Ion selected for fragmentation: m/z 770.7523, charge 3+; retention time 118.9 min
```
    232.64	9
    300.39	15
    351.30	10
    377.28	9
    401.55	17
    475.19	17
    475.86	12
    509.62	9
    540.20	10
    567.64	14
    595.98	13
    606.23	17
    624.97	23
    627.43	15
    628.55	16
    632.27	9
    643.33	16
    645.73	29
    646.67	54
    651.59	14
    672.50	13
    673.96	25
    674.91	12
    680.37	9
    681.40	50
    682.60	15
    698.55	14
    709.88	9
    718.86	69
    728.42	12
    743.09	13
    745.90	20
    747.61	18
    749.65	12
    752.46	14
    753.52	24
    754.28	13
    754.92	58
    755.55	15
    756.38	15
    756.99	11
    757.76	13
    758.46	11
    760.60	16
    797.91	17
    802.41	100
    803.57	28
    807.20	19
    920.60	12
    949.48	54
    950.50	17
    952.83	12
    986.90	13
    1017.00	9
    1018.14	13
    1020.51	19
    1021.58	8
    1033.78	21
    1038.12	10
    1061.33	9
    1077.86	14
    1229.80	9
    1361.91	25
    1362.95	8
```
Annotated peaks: y4 = 475.19; y5 +M = 606.23; y7 +PV = 802.41; y8 +F = 949.48; y9 +A = 1020.51; y14++ = 752.46; b9 = 920.60; b10 +I = 1033.78; b14 = 1361.91; b14++ = 681.40; b15++ +F = 754.92; b14-H2O++ = 672.50; y8 M+1 = 950.50; y9 M+1 = 1021.58; b14 M+1 = 1362.95
Likeliest peptide: GPIPSELLLIGEAAFPVMVNDK
Probability correct: 0.90
Molecular formula: C106H172N24O31S | Mass error: +0.4 ppm | Intensity explained: 35% | Bond coverage: 8 of 21 | From protein: TRPM8 channel-associated factor 2 (TCAF2, A6NFQ2) | Location: 24-45 | Taxon: Homo sapiens

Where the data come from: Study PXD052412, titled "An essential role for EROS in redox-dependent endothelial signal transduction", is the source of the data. Species of origin: Homo sapiens. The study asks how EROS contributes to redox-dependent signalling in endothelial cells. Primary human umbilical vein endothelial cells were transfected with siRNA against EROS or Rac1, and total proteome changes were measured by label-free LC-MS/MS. Sample details: strain: HUVEC; material: cells. Enzyme: trypsin. Mass spectrometer LTQ Orbitrap Elite, fragmentation CID. The fragment scans are low resolution (about ±0.5 m/z).